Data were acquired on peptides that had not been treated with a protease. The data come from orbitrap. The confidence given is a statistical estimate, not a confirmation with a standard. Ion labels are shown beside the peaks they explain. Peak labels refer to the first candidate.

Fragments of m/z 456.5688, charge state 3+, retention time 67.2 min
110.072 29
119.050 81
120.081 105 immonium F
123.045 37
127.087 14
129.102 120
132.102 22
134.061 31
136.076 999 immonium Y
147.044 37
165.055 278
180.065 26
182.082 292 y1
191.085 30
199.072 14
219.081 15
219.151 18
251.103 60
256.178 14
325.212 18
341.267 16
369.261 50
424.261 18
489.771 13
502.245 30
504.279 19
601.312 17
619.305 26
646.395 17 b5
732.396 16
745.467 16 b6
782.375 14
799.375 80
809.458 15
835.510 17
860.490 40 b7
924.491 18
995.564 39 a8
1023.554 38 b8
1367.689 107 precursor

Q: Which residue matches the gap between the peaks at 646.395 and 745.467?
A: gap=99.072; residue=valine (V); residue mass=99.068

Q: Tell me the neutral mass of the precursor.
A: Result 1366.685 Da; calc: (m/z − 1.00728) × 3.

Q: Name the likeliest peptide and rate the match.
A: KLKEFVDYYY
Estimated confidence: very strong, 99%

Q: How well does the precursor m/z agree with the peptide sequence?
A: By calculation the m/z is 456.5676, which means an error of +2.7 ppm.

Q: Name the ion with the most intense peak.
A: Ion: immonium Y. m/z: 136.076. Corresponds to the immonium ion of tyrosine.

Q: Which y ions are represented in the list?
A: y1.

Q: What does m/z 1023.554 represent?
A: Peak at m/z 1023.554, assigned b8: the first 8 residues (KLKEFVDY), charge 1+.